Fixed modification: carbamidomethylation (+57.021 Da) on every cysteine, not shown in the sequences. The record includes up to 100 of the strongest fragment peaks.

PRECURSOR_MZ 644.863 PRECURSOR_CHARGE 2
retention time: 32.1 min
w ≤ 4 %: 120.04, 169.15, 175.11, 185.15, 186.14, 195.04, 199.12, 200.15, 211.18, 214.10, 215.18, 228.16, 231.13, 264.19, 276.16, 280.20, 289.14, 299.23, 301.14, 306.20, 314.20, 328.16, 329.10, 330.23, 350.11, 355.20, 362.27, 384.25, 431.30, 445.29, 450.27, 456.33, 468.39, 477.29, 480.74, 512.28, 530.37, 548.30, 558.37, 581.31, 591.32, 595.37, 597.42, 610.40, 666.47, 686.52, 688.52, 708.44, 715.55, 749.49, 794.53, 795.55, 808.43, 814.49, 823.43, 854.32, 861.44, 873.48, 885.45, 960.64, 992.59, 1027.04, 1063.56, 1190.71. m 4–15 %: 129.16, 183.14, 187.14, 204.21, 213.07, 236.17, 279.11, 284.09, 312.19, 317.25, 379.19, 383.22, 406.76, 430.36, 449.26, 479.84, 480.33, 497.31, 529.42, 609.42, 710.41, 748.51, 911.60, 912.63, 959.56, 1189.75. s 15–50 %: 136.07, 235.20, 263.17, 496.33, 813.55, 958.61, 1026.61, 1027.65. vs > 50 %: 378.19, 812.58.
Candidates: {"VYDVPADVLIGK": "99%"}
Modifications: none
Intensity explained: 61%
Bonds covered: 9 of 11
Source protein: Small ribosomal subunit protein eS19 (rps19e, A9A642)
Measured neutral mass: 1287.711 Da
Residues whose order the peaks leave open: A6-D7, G11-K12
Peak labels: 204.21 (y_2) | 317.25 (y_3) | 430.36 (y_4) | 529.42 (y_5) | 715.55 (y_7) | 812.58 (y_8) | 406.76 (y_8(2+)) | 911.60 (y_9) | 1026.61 (y_10) | 1189.75 (y_11) | 595.37 (y_11(2+)) | 263.17 (b_2) | 378.19 (b_3) | 477.29 (b_4) | 129.16 (y_1-H2O) | 187.14 (y_2-NH3) | 795.55 (y_8-NH3) | 235.20 (a_2) | 449.26 (a_4) | 136.07 (immonium Y) | 379.19 (b_3+i) | 431.30 (y_4+i) | 530.37 (y_5+i) | 813.55 (y_8+i) | 912.63 (y_9+i) | 1190.71 (y_11+i)

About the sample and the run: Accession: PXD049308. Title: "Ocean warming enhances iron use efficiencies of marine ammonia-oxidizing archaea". Organism: Nitrosopumilus maritimus SCM1. Recorded for this sample: strain: SCM1; material: whole cells; medium: trace metal clean medium with 1 mM ammonia. Protein digestion was performed with trypsin. The instrument used was Orbitrap Fusion. Fragments were measured at unit resolution, so match them within 0.5 m/z.